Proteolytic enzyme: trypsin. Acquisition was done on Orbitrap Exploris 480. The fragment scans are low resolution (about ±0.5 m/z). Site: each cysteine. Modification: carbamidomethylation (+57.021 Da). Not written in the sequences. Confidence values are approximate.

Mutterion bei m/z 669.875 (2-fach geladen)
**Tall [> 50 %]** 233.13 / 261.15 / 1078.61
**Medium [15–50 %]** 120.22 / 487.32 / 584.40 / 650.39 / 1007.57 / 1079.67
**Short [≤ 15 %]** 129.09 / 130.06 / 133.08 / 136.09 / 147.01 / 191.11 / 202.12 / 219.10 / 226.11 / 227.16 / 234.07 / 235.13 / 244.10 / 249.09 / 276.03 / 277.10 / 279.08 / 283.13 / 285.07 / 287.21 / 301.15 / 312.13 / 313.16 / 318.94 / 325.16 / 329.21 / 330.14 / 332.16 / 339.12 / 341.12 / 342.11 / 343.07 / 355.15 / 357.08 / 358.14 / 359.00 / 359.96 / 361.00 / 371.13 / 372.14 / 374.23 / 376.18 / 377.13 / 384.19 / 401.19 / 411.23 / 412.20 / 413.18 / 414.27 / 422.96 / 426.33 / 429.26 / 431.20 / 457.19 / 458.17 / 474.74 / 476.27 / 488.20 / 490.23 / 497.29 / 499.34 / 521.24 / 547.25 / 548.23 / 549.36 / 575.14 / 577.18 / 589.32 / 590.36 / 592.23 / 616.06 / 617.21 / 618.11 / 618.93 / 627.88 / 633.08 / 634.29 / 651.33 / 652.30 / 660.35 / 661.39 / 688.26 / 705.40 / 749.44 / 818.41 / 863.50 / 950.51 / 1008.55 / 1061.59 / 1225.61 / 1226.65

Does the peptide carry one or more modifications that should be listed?
No modification to report.

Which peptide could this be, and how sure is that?
LFAGSNVYLLNK, almost certain, 99%

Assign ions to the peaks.
- y3, 374.23
- y4, 487.32
- y5, 650.39
- y6, 749.44
- y7, 863.50
- y8, 950.51
- y9, 1007.57
- y10, 1078.61
- y11, 1225.61
- b3, 332.16
- b5, 476.27
- y1-H2O, 129.09
- b4-H2O, 371.13
- a2, 233.13
- y2-NH3 or b2-NH3, 244.10
- y2 or b2, 261.15
- immonium F, 120.22
- immonium Y, 136.09
- y4 isotope, 488.20
- y5 isotope, 651.33
- y9 isotope, 1008.55
- y10 isotope, 1079.67
- y11 isotope, 1226.65

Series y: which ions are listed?
y3, y4, y5, y6, y7, y8, y9, y10 and y11.

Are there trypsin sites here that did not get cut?
Missed sites: 0.

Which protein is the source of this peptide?
Cupin type-1 domain-containing protein (A0A3Q7I6G7), residues 203 to 214; the same sequence is also encoded elsewhere (other genes: 1).

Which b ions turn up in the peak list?
b3 and b5.